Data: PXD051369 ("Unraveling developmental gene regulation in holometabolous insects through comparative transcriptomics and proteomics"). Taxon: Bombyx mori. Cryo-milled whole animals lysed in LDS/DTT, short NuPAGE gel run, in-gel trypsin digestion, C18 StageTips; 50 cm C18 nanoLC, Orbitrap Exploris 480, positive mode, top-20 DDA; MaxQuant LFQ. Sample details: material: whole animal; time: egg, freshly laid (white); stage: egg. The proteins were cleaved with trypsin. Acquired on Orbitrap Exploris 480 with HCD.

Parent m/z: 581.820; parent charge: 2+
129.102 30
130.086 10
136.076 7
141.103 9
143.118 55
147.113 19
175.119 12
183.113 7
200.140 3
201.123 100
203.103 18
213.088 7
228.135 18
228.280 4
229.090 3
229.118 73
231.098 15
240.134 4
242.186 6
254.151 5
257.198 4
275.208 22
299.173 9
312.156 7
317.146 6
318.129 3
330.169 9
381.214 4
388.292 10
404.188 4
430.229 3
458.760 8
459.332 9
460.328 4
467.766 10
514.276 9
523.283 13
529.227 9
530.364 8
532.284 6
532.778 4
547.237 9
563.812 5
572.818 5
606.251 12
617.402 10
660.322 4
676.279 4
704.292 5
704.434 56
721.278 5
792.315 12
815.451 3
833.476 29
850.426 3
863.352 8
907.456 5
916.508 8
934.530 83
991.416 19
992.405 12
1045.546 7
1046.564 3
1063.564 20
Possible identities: {"VETESSAAIKK": "confident"}
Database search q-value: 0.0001; Protein's organism: Bombyx mori; Order taken from the database: none
Identified fragments:
  147.113 y1+
  275.208 y2+
  388.292 y3+
  459.332 y4+
  530.364 y5+
  617.402 y6+
  704.434 y7+
  833.476 y8+
  934.530 y9+
  467.766 y9++
  1063.564 y10+
  532.284 y10++
  229.118 b2+
  330.169 b3+
  129.102 y1-H2O+
  130.086 y1-NH3+
  257.198 y2-H2O+
  815.451 y8-H2O+
  916.508 y9-H2O+
  458.760 y9-H2O++
  1045.546 y10-H2O+
  523.283 y10-H2O++
  312.156 b3-H2O+
  201.123 a2+
  572.818 p-H2O++
  203.103 internal-ET-CO
  213.088 internal-ET-H2O
  231.098 internal-ET
  242.186 internal-IK
  317.146 internal-SSAA
  318.129 internal-TES